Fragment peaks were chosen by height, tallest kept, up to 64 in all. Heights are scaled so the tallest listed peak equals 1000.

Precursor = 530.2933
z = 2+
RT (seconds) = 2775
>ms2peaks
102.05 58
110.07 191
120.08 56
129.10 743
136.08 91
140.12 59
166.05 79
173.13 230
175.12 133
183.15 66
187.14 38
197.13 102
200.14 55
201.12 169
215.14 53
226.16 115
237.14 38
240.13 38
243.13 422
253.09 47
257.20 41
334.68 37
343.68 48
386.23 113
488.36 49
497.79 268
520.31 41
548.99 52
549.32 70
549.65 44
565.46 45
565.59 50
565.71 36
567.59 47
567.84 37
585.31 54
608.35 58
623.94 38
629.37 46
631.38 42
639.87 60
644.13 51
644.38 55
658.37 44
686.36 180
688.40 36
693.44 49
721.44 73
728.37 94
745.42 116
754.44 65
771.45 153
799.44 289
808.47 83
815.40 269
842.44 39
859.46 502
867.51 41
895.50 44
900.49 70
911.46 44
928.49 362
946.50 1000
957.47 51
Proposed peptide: ISNNRTLEL 99%
Modifications: none
Cleavages seen: 8 of 8
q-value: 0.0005
From protein: Desmoplakin (DSP, P15924)
Position in protein: 1758-1766
Explained peaks:
* 102.05 = Imm-E
* 173.13 = a2
* 187.14 = TL-CO internal
* 197.13 = TL-H2O internal
* 201.12 = b2
* 215.14 = TL internal
* 243.13 = y2-H2O
* 334.68 = b6-H2O²⁺
* 343.68 = b6²⁺
* 585.31 = b5
* 631.38 = y5
* 658.37 = a6
* 686.36 = b6
* 745.42 = y6
* 771.45 = a7
* 799.44 = b7
* 842.44 = y7-NH3
* 859.46 = y7
* 900.49 = a8
* 911.46 = b8-NH3
* 928.49 = b8
* 946.50 = y8

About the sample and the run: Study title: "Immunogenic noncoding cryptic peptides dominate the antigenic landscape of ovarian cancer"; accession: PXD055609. Species sampled: Homo sapiens. Recorded for this sample: clinical group: metastatic ovarian cancer; extract: HLA class I immunopeptidome. The peptides under study were measured in the absence of a protease digestion step. Tandem mass spectra were obtained on Orbitrap Eclipse by means of HCD fragmentation.